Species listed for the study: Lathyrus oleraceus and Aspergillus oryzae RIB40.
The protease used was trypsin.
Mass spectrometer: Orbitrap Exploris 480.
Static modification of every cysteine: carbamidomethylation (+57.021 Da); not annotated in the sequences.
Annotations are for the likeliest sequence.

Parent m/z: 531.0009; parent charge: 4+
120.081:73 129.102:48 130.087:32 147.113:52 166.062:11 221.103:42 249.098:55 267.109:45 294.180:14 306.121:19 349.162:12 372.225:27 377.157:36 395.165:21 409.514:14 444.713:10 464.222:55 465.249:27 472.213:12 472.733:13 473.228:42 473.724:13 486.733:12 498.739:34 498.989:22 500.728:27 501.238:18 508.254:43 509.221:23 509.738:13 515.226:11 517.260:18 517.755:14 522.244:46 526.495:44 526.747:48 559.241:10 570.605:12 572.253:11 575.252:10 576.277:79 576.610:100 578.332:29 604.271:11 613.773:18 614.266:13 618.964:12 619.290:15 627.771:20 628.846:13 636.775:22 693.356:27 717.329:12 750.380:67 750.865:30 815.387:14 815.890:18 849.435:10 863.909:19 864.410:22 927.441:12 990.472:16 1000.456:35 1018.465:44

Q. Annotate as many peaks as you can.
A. y1 147.113, y2 294.180, y4 465.249, y5 578.332, y6 693.356, y7 750.380, y8 849.435, y13++ 750.865, y14++ 815.387, y15++ 863.909, y15+++ 576.277, y17+++ 618.964, y18++++ 498.739, b2 267.109, b4 395.165, b11++ 636.775, b14+++ 515.226, y1-H2O 129.102, y1-NH3 130.087, b2-H2O 249.098, b3-H2O 306.121, b4-H2O 377.157, b10-H2O++ 559.241, b11-H2O++ 627.771, precursor-H2O++++ 526.495, precursor-NH3++++ 526.747, imm F 120.081, y18++++ iso1 498.989, y15+++ iso1 576.610, y14++ iso1 815.890, y15++ iso1 864.410

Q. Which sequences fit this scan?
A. EHGAPEDENRHVGDLGNFK
ID confidence: near certain, 99%